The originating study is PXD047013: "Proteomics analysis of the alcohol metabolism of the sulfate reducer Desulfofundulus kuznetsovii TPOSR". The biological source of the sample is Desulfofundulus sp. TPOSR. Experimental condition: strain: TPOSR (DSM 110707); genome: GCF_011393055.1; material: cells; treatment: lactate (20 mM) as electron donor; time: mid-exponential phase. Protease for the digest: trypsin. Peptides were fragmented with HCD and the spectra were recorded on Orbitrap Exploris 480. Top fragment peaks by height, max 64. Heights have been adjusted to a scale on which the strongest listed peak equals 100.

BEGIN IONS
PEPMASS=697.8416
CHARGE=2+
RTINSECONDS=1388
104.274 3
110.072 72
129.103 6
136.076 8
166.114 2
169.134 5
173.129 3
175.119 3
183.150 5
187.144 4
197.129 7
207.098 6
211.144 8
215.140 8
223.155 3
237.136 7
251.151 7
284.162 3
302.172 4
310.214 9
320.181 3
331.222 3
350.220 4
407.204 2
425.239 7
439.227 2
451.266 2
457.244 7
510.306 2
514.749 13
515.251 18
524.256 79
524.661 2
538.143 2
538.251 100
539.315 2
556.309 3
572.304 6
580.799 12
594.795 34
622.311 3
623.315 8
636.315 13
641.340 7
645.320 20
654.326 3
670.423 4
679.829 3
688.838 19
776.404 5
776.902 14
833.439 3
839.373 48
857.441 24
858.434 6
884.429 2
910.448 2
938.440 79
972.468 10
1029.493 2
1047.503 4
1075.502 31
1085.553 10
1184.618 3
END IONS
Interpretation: AGYFREDVHLTS
Certainty: very likely
Could also be: none close
Monoisotopic mass: 1393.6626 Da
Matched intensity: 63%
Bonds covered: 5 of 11
Order taken from the database: A1-D7
Annotation:
ion	m/z
imm. H	110.072
imm. Y	136.076
internal LT-CO	187.144
internal LT-H2O	197.129
y2	207.098
internal LT	215.140
internal HL-CO	223.155
internal VH	237.136
internal HL	251.151
y3-H2O	302.172
y3	320.181
internal VHL	350.220
y4-H2O	439.227
internal VHLT	451.266
y4	457.244
b9++	538.251
y5	556.309
b10++	594.795
b11-H2O++	636.315
b11++	645.320
precursor-H2O++	688.838
b7	839.373
a8	910.448
b8	938.440
a9	1047.503
b9	1075.502
y9-H2O	1085.553